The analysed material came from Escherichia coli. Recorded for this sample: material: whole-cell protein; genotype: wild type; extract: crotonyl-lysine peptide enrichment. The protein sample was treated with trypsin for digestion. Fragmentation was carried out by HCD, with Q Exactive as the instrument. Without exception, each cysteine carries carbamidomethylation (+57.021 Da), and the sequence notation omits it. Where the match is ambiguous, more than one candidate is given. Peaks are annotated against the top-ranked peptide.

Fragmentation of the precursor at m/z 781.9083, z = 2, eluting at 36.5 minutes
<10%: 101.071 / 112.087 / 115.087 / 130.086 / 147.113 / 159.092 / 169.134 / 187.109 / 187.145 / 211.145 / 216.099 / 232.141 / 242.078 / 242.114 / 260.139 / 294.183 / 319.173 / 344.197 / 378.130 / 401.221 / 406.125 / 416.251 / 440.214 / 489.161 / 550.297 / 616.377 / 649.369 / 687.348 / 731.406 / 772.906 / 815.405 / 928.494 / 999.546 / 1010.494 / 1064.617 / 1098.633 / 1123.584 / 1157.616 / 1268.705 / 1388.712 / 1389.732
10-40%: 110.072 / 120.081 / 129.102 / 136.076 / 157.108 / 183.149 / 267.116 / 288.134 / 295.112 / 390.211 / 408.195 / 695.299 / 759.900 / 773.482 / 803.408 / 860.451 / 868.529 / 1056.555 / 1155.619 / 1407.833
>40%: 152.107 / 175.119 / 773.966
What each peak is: y1 = 175.12; y7 = 803.41; y9 = 1056.56; y10 = 1155.62; y11 = 1268.71; b2 = 295.11; b3 = 408.20; b12 = 1388.71; y1-H2O = 157.11; b3-CH4SO = 344.20; a2 = 267.12; prec-H2O^2+ = 772.91; Imm-R-NH3 = 112.09; Imm-F = 120.08
Peptide call: M[+15.9949]FIVGK[+68.0262]PTIMGER [99%]
Elemental formula: C70H115N17O19S2; Theoretical neutral mass: 1561.7997 Da; Error: +1.5 ppm; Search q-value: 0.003; Order taken from the database: M1-F2, G5-K6, P7-E12